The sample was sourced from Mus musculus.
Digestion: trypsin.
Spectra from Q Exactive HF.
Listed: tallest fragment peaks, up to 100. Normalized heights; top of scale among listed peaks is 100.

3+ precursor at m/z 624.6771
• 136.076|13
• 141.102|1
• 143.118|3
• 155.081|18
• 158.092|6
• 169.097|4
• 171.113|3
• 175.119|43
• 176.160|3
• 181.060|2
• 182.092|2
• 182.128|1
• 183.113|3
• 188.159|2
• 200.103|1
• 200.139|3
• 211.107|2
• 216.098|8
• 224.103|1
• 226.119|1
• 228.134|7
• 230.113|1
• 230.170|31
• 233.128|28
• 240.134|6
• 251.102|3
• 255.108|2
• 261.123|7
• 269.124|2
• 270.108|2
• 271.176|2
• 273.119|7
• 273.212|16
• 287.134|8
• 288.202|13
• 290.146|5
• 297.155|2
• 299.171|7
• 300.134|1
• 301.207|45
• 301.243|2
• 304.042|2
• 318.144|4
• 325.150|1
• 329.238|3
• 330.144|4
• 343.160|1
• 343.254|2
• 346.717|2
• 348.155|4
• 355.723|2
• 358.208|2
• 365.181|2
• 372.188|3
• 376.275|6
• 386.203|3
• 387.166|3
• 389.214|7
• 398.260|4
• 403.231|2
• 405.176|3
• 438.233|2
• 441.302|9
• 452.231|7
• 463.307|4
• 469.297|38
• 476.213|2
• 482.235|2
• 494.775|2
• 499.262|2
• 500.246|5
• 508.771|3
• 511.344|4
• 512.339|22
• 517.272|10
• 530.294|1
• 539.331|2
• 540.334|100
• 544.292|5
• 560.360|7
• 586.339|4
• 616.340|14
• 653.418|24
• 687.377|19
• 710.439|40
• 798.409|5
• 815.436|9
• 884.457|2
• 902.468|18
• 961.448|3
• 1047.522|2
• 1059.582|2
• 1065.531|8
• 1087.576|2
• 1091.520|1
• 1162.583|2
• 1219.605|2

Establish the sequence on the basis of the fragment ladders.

Precursor neutral mass is 1871.009 Da (m/z 624.6771, charge state 3+).

Beginning at water plus a proton (19.018), read the y ions from the C-terminus:
y1 175.119: +156.101 = R
y2 290.146: +115.027 = D
y3 389.214: +99.068 = V
y4 517.272: +128.058 = Q
y5 616.340: +99.068 = V
y6 687.377: +71.037 = A
y7 815.436: +128.059 = Q
y8 902.468: +87.032 = S
y9 1065.531: +163.063 = Y
y10 1162.583: +97.052 = P
y11 1219.605: +57.022 = G
Final y -> MH+: 652.41 = a gap, left open

b series, read from the N-terminus, starting from a proton (1.007):
b1 301.207: +300.200 = A with the terminal +229.16
b2 398.260: +97.053 = P
b3 469.297: +71.037 = A
b4 540.334: +71.037 = A
b5 653.418: +113.084 = L/I
b6 710.439: +57.021 = G

The matched sequence, (+229.16)-APAAIGPYSQAVQVDR, has a theoretical mass of 1871.010 Da. The mass differences alone cannot distinguish L from I.

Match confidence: confident, 99%
Peak identities: immonium Y = 136.076; PA-CO internal = 141.102; IG-CO internal = 143.118; GP internal = 155.081; y(1)-NH3 = 158.092; PA internal = 169.097; IG internal = 171.113; y(1) = 175.119; QA internal = 200.103; VQ-CO internal = 200.139; SQ internal = 216.098; VQ internal = 228.134; tag ion = 230.170; PY-CO internal = 233.128; PAA internal = 240.134; YS internal = 251.102; PY internal = 261.123; SQA-H2O internal = 269.124; y(2)-NH3 = 273.119; a(1) = 273.212; SQA internal = 287.134; y(2) = 290.146; QAV internal = 299.171; b(1) = 301.207; GPY internal = 318.144; PYS-H2O internal = 330.144; QVD internal = 343.160; PYS internal = 348.155; y(3)-NH3 = 372.188; SQAV internal = 386.203; y(3) = 389.214; b(2) = 398.260; GPYS internal = 405.176; a(3) = 441.302; b(3) = 469.297; PYSQ internal = 476.213; y(4)-H2O = 499.262; y(4)-NH3 = 500.246; a(4) = 512.339; y(4) = 517.272; b(4) = 540.334; y(5) = 616.340; b(5) = 653.418; y(6) = 687.377; b(6) = 710.439; y(7)-NH3 = 798.409; y(7) = 815.436; y(8)-H2O = 884.457; y(8) = 902.468; y(9)-H2O = 1047.522; y(9) = 1065.531; y(10) = 1162.583; y(11) = 1219.605